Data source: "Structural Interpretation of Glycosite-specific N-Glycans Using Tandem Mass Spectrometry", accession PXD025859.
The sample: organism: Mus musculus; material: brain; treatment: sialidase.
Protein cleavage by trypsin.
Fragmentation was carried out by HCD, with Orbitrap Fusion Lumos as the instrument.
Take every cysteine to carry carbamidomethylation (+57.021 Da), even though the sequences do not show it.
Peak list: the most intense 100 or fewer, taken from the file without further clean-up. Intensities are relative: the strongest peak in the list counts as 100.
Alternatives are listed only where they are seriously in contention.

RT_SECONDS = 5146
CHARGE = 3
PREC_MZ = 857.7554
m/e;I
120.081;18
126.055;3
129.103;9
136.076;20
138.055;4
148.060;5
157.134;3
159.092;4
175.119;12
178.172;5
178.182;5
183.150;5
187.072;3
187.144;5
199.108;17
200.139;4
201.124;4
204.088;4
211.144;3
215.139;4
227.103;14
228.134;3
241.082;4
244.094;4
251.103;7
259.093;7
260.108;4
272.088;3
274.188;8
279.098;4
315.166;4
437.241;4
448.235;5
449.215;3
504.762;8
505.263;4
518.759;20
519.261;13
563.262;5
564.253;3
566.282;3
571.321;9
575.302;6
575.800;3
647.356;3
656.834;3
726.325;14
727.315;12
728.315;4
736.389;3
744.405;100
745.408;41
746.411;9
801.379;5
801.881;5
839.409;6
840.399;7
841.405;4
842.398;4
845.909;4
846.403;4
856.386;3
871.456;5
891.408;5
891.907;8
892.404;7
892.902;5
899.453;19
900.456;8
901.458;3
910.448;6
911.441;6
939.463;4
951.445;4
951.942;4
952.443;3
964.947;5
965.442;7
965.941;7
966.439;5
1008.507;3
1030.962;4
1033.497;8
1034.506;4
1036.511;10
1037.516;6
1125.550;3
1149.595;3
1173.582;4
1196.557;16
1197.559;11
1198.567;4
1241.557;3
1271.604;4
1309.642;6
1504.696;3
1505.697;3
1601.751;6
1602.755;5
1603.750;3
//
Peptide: PEPPLEELGYHIYSSDPPFEVR
Assignment confidence: 90%
Chemical formula: C119H171N27O37
Precursor mass error: +4.5 ppm
Matched intensity: 41%
Cleavages seen: 9 of 21
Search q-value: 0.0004
Neutral mass: 2570.244 Da
Annotation: y1+ 175.12 | y2+ 274.19 | y5+ 647.36 | y6+ 744.41 | y9+ 1033.50 | y10+ 1196.56 | y11+ 1309.64 | b2+ 227.10 | b10+ 1125.55 | y7-NH3+ 842.40 | a2+ 199.11 | internal EPPL 437.24 | internal PPLEE 566.28 | immonium F 120.08 | immonium Y 136.08 | y6+ iso1 745.41 | y6+ iso2 746.41 | y9+ iso1 1034.51 | y10+ iso1 1197.56 | y10+ iso2 1198.57